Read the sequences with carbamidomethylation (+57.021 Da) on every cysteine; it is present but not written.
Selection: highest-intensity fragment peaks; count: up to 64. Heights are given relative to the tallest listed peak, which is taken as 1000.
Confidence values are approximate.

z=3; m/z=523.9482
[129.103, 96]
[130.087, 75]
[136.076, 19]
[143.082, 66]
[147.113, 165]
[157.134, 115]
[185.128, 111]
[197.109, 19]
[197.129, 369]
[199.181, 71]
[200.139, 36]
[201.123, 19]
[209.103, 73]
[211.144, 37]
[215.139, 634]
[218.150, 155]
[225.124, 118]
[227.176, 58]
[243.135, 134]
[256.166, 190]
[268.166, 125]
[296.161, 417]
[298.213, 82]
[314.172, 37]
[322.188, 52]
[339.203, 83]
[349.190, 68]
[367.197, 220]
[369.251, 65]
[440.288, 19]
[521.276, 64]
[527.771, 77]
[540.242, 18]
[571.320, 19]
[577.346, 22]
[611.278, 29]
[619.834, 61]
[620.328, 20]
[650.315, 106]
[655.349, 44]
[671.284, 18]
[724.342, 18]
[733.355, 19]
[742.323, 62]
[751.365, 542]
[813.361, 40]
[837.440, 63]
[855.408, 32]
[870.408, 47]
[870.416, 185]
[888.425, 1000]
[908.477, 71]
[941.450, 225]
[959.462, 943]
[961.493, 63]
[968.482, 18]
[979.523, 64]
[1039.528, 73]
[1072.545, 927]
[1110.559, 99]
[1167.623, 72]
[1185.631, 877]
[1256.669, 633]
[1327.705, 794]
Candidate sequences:
- ELAALLAHTETAMAK (0.99)
Modified residues: none; Molecular formula: C68H116N18O22S; Precursor error: -0.3 ppm; Intensity explained: 87%; Backbone bonds with an ion: 12 of 14; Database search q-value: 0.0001; Species: Trichoplusia ni; Order taken from the database: E1-L2, T11-A12
Ion assignments: y1 147.113; y2 218.150; y3 349.190; y5 521.276; y6 650.315; y7 751.365; y8 888.425; y9 959.462; y10 1072.545; y11 1185.631; y12 1256.669; y13 1327.705; b2 243.135; b3 314.172; y1-H2O 129.103; y1-NH3 130.087; y2-H2O 200.139; y2-NH3 201.123; y7-H2O 733.355; y8-H2O 870.416; y9-H2O 941.450; y10-H2O^2 527.771; y11-H2O 1167.623; y12-H2O^2 619.834; y12-NH3^2 620.328; y13-H2O^2 655.349; b2-H2O 225.124; b3-H2O 296.161; b4-H2O 367.197; a2 215.139; AA internal 143.082; LA-CO internal 157.134; LA internal 185.128; LL-CO internal 199.181; AH internal 209.103; LL internal 227.176; LAA internal 256.166; ALL internal 298.213; LAH internal 322.188; LAAL internal 369.251

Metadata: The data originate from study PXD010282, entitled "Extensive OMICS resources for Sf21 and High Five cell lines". Organisms in this study: Spodoptera frugiperda and Trichoplusia ni. The sample: strain: High Five; material: cells; extract: tryptic peptides, high pH reversed-phase prefractionated; method: MaxQuant Andromeda peak list, HCD FTMS. The digest was prepared with trypsin. Where isotope peaks gave a fragment's charge, it was converted to its singly charged m/z.